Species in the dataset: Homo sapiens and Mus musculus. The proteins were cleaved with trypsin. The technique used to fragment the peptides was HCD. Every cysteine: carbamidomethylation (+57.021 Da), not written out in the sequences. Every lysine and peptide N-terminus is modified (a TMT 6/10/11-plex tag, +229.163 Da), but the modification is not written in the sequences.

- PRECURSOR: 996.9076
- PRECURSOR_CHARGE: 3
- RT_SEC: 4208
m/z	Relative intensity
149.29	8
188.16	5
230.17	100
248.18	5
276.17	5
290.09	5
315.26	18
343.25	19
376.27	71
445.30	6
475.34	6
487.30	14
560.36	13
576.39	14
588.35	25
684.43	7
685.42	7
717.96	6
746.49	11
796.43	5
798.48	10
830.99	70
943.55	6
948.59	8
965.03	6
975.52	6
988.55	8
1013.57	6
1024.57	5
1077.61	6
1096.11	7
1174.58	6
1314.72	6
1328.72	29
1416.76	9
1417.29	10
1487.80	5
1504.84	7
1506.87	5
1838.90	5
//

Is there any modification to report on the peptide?
The answer is no.

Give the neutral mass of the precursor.
With 1.00728 as the proton mass, (m/z − 1.00728) × 3 = 2987.701 Da.

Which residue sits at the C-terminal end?
That is lysine (K).

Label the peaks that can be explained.
cleaved tag: 230.17
a(1): 315.26
b(1): 343.25
y(1): 376.27
y(2): 475.34
b(3): 487.30
a(4): 560.36
y(3): 576.39
b(4): 588.35
y(9)++: 717.96
y(5): 746.49
b(6): 798.48
y(11)++: 830.99
y(7): 948.59
y(14)++: 988.55
b(9): 1013.57
y(17)++: 1096.11
y(22)-H2O++: 1314.72
b(12): 1328.72

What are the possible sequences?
{"LGSTPISGASIDPEKETTGITVK": "firm"}

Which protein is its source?
Adhesion G-protein coupled receptor V1 (Adgrv1, Q8VHN7, Mus musculus), residues 1671 to 1693.